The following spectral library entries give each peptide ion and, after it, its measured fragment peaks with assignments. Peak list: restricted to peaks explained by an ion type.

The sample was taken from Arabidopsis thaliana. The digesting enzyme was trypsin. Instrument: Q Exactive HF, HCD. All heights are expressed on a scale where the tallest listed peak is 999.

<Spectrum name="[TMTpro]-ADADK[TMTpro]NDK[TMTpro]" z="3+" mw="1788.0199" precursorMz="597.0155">
<masses>305.214 348.257 376.252 451.320 491.279 556.851 562.316 566.348 649.882 662.380 669.861 677.343 680.391 707.400</masses>
<heights>588 163 350 999 680 361 113 256 299 97 350 672 304 105</heights>
<label>"whole tag" "a1" "b1" "y1" "b2" "y4^2+" "b3" "y2" "y6^2+" "y3-H2O" "b7^2+" "b4" "y3" "y7^2+"</label>
</Spectrum>
Assignment confidence: 99%

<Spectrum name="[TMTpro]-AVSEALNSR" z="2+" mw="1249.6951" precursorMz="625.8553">
<masses>102.056 112.087 158.093 175.119 245.126 262.151 288.119 305.214 348.257 359.168 376.195 376.252 387.187 475.320 489.278 560.315 562.355 689.354 691.395 762.432 776.386</masses>
<heights>53 184 244 999 112 141 113 188 127 217 91 368 69 185 65 523 88 56 350 406 151</heights>
<label>"immonium E" "immonium R-NH3" "y1-NH3" "y1" "y2-NH3" "y2" "int(SEA)" "whole tag" "a1" "y3-NH3" "y3" "b1" "int(VSEA)" "b2" "y4" "y5" "b3" "y6" "b4" "b5" "y7"</label>
</Spectrum>
Assignment confidence: 99%